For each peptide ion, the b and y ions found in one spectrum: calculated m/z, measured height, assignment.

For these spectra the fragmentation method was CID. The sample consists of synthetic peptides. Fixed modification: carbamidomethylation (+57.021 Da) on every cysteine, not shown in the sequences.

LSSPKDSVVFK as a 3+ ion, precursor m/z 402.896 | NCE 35
[197.128,2] [y3 2+];[201.123,10] [b2];[290.179,1] [y5 2+]
[294.181,3] [y2];[385.208,6] [b4];[393.250,17] [y3]
[411.740,3] [y7 2+];[460.266,8] [y8 2+];[492.318,1] [y4]
[503.782,100] [y9 2+];[530.787,2] [b10 2+];[547.298,80] [y10 2+]
[579.350,2] [y5];[694.377,1] [y6];[715.362,1] [b7]

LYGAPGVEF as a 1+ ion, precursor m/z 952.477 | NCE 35
[502.266,2] [b5];[548.271,100] [y5];[559.287,2] [b6]
[619.309,7] [y6];[658.356,27] [b7];[676.330,6] [y7]
[787.398,22] [b8];[839.393,2] [y8]

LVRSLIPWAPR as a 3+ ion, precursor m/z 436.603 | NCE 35
[313.674,100] [y5 2+];[341.734,17] [b6 2+];[343.209,3] [y3]
[390.261,4] [b7 2+];[483.300,2] [b8 2+];[529.288,3] [y4]
[569.377,4] [b5];[626.341,17] [y5];[682.461,36] [b6]

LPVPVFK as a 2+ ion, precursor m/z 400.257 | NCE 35
[147.113,6] [y1];[211.144,10] [b2];[245.655,2] [y4 2+]
[294.181,3] [y2];[295.189,5] [y5 2+];[310.213,10] [b3]
[343.715,100] [y6 2+];[490.302,24] [y4];[506.334,4] [b5]
[589.371,24] [y5];[653.402,3] [b6];[686.424,19] [y6]

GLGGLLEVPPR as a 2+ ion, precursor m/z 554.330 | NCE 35
[175.119,3] [y1];[272.172,2] [y2];[285.156,2] [b4]
[369.224,100] [y3];[398.240,16] [b5];[468.293,25] [y4]
[469.277,9] [y9 2+];[511.324,20] [b6];[525.819,1] [y10 2+]
[597.336,33] [y5];[640.366,13] [b7];[710.420,33] [y6]
[739.435,65] [b8];[823.504,3] [y7];[836.488,2] [b9]
[880.525,1] [y8];[937.547,5] [y9]

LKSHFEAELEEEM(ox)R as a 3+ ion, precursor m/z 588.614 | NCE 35
[175.119,4] [y1];[226.102,5] [y3 2+];[233.642,2] [b4 2+]
[242.186,7] [b2];[307.176,1] [b5 2+];[329.218,2] [b3]
[355.145,4] [y5 2+];[371.698,46] [b6 2+];[407.216,13] [b7 2+]
[411.687,3] [y6 2+];[451.197,2] [y3];[466.277,14] [b4]
[471.738,43] [b8 2+];[476.208,5] [y7 2+];[511.727,5] [y8 2+]
[528.280,8] [b9 2+];[576.248,100] [y9 2+];[580.240,57] [y4]
[613.346,5] [b5];[649.782,9] [y10 2+];[657.322,1] [b11 2+]
[709.282,3] [y5];[718.312,6] [y11 2+];[721.844,11] [b12 2+]
[742.388,17] [b6];[761.828,27] [y12 2+];[795.361,6] [b13 2+]
[813.425,11] [b7];[822.366,20] [y6];[825.875,6] [y13 2+]
[942.468,13] [b8];[951.409,7] [y7];[1022.446,5] [y8]
[1151.489,2] [y9];[1298.557,2] [y10]

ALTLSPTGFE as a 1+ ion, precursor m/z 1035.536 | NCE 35
[550.251,100] [y5];[637.283,44] [y6];[684.393,3] [b7]
[741.414,6] [b8];[750.367,12] [y7];[851.415,19] [y8]
[888.483,33] [b9];[964.499,3] [y9]

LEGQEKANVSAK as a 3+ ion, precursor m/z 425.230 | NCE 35
[147.113,4] [y1];[243.134,48] [b2];[259.650,1] [y5 2+]
[295.169,12] [y6 2+];[300.155,6] [b3];[305.182,2] [y3]
[343.179,33] [b6 2+];[359.216,10] [y7 2+];[378.698,5] [b7 2+]
[404.250,8] [y4];[435.719,2] [b8 2+];[485.254,5] [b9 2+]
[487.767,8] [y9 2+];[516.278,100] [y10 2+];[518.293,3] [y5]
[528.770,17] [b10 2+];[557.257,13] [b5];[564.288,5] [b11 2+]
[580.799,67] [y11 2+];[589.330,50] [y6];[685.352,42] [b6]
[717.425,7] [y7]

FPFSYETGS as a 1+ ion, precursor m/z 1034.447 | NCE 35
[392.197,8] [b3];[393.162,2] [y4];[479.229,13] [b4]
[556.225,3] [y5];[642.292,28] [b5];[643.257,8] [y6]
[771.335,79] [b6];[790.325,5] [y7];[872.383,47] [b7]
[887.378,16] [y8];[929.404,100] [b8]

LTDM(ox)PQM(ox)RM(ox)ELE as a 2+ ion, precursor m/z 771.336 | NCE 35
[330.166,4] [b3];[390.187,1] [y3];[477.201,10] [b4]
[484.712,3] [y7 2+];[533.239,13] [y8 2+];[537.222,9] [y4]
[574.254,6] [b5];[576.746,9] [b9 2+];[606.757,21] [y9 2+]
[641.267,60] [b10 2+];[664.270,21] [y10 2+];[693.324,15] [y5]
[697.809,100] [b11 2+];[702.313,16] [b6];[714.794,18] [y11 2+]
[840.359,9] [y6];[849.348,4] [b7];[968.418,3] [y7]
[1005.449,6] [b8];[1065.470,37] [y8];[1152.485,4] [b9]
[1212.506,3] [y9];[1281.527,3] [b10];[1327.533,1] [y10]

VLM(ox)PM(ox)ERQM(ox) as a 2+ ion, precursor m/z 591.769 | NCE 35
[213.160,4] [b2];[294.112,2] [y2];[360.195,28] [b3]
[412.175,5] [y6 2+];[450.213,3] [y3];[457.248,16] [b4]
[485.693,59] [y7 2+];[509.246,2] [b8 2+];[542.235,6] [y8 2+]
[579.255,1] [y4];[733.326,2] [b6];[823.344,100] [y6]
[889.427,2] [b7];[970.379,6] [y7];[1017.486,2] [b8]

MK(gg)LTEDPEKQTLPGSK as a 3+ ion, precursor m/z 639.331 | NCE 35
[365.708,1] [y7 2+];[374.186,10] [b2];[388.219,19] [y4]
[429.756,8] [y8 2+];[487.270,9] [b3];[494.277,1] [y9 2+]
[501.303,3] [y5];[542.803,100] [y10 2+];[588.317,2] [b4]
[600.317,21] [y11 2+];[602.351,8] [y6];[657.822,2] [b10 2+]
[664.838,3] [y12 2+];[708.345,2] [b11 2+];[715.362,17] [y13 2+]
[717.360,8] [b5];[730.409,9] [y7];[764.887,7] [b12 2+]
[771.904,52] [y14 2+];[813.414,1] [b13 2+];[832.387,38] [b6]
[858.504,5] [y8];[885.441,1] [b15 2+];[892.973,9] [y15 2+]
[1058.482,4] [b8];[1084.600,2] [y10]

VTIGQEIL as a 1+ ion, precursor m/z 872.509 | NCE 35
[314.207,3] [b3];[371.229,6] [b4];[374.229,3] [y3]
[499.287,15] [b5];[502.287,4] [y4];[559.309,14] [y5]
[628.330,60] [b6];[672.393,51] [y6];[741.414,100] [b7]
[773.440,7] [y7]